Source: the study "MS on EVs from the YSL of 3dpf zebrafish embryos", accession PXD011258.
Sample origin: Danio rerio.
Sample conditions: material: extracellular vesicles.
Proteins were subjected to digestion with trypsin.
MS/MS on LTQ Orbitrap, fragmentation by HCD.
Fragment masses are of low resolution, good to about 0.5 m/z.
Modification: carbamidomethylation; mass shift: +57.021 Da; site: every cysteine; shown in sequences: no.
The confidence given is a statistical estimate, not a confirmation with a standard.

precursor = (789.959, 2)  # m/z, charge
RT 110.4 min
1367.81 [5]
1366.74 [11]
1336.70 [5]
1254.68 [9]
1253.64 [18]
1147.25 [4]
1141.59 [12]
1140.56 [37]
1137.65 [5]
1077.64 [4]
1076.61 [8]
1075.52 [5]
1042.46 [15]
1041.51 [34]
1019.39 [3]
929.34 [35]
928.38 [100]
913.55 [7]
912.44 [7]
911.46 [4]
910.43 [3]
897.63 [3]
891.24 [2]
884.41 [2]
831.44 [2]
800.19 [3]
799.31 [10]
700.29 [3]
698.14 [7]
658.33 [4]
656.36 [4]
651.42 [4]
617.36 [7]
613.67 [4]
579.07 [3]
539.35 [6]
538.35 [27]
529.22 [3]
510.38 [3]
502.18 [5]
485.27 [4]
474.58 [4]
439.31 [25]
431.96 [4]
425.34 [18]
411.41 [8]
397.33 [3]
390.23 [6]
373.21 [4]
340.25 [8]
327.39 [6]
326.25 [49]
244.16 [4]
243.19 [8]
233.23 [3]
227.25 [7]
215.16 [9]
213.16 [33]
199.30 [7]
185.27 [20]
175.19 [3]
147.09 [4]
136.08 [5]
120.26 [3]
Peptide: VIIIVIPVDDETPR
Probability: 0.99
Theoretical neutral mass: 1577.9029 Da
Explained intensity: 72%
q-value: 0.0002
Source protein: FRAS1-related extracellular matrix protein 3 precursor (frem3, B6IDE8)
Taxon: Danio rerio
Neutral mass: 1577.903 Da
Explained peaks:
y1 175.19
a2 185.27
b2 213.16
b3 326.25
y3 373.21
a4 411.41
b4 439.31
y4-NH3 485.27
y4 502.18
a5 510.38
b5 538.35
b5 isotope 539.35
y5 617.36
b6 651.42
y7 831.44
y8-H2O 910.43
y8-NH3 911.46
y8 928.38
y8 isotope 929.34
y9 1041.51
y9 isotope 1042.46
b10 1077.64
y10 1140.56
y10 isotope 1141.59
y11 1253.64
y11 isotope 1254.68
y12 1366.74
y12 isotope 1367.81